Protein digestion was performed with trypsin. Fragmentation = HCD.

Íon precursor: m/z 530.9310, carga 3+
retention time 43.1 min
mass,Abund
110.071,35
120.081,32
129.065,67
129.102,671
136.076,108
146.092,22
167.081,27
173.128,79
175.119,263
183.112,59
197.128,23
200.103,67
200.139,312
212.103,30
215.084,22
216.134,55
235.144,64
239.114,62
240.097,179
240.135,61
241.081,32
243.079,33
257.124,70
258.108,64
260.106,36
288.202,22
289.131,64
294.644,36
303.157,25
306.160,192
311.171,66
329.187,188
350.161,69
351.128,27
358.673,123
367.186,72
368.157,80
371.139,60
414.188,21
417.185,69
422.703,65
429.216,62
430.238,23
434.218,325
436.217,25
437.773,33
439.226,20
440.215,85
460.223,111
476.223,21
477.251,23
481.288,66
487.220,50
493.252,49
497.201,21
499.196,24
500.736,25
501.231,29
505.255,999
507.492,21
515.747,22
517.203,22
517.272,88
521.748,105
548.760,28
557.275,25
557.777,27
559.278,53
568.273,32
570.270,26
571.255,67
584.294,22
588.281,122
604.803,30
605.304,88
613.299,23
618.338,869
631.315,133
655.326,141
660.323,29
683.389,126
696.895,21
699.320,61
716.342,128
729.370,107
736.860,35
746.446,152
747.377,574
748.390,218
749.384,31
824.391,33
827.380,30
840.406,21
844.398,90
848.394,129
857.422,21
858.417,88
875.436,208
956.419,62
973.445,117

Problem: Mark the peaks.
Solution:
y1: 175.119
y2: 306.160
y3: 434.218
y4: 505.255
y5: 618.338
y6: 747.377
y7: 875.436
b2: 200.139
b4: 460.223
b5: 588.281
b5++: 294.644
b6: 716.342
b6++: 358.673
b7: 844.398
b7++: 422.703
b8: 973.445
b8++: 487.220
y2-NH3: 289.131
y6-H2O: 729.370
y7-H2O: 857.422
y7-NH3: 858.417
y7-H2O++: 429.216
y8-H2O++: 493.252
y9-H2O++: 557.275
b2-NH3: 183.112
b3-H2O: 311.171
b5-H2O: 570.270
b5-NH3: 571.255
b6-NH3: 699.320
b6-NH3++: 350.161
b7-NH3++: 414.188
b8-NH3: 956.419
AQ internal: 200.103
QE-H2O internal: 240.097
QQ internal: 257.124
QE internal: 258.108
MQ internal: 260.106
y9-H2O++ 13C: 557.777

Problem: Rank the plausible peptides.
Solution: AKEMQQQELAQMR, 0.98

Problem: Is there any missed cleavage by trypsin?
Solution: missed=1; after K2.

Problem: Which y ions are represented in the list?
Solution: y1, y2, y3, y4, y5, y6 and y7.

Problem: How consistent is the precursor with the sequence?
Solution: m/z calculated: 530.9291. Resulting error: +3.6 ppm.